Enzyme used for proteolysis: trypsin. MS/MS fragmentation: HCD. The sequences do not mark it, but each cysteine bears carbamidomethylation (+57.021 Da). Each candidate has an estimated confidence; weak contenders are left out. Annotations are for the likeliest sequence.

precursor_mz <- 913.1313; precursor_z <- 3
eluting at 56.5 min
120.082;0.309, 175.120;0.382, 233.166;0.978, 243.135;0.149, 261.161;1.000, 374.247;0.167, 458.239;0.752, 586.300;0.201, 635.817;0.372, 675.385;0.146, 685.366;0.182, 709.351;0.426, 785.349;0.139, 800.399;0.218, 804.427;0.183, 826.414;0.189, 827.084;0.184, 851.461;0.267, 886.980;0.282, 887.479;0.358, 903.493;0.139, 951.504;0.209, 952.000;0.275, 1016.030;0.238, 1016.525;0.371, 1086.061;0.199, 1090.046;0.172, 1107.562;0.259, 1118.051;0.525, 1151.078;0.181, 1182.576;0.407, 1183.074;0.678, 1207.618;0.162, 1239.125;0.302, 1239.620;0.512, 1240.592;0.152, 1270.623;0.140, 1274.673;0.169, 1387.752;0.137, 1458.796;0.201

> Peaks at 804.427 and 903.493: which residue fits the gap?
Gap: 99.066 | Match: valine (V) | Residue mass: 99.068

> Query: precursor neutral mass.
Applying (m/z − 1.00728) × 3 yields 2736.372 Da.

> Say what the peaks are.
y1 at 175.120, y5 at 675.385, y6 at 804.427, y7 at 903.493, y10 at 1274.673, y11 at 1387.752, y12 at 1458.796, y15++ at 851.461, y16++ at 886.980, y17++ at 951.504, y18++ at 1016.030, y20++ at 1118.051, y21++ at 1182.576, y22++ at 1239.125, y22+++ at 826.414, b2 at 261.161, b3 at 374.247, y20-CH4SO++ at 1086.061, a2 at 233.166, int IE at 243.135, immonium F at 120.082, y16++ iso1 at 887.479, y17++ iso1 at 952.000, y18++ iso1 at 1016.525, y21++ iso1 at 1183.074, y22++ iso1 at 1239.620

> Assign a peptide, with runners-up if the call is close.
1. FIIEGM[+15.9949]EEAGSVALEELVEKEKDR (confidence 99%)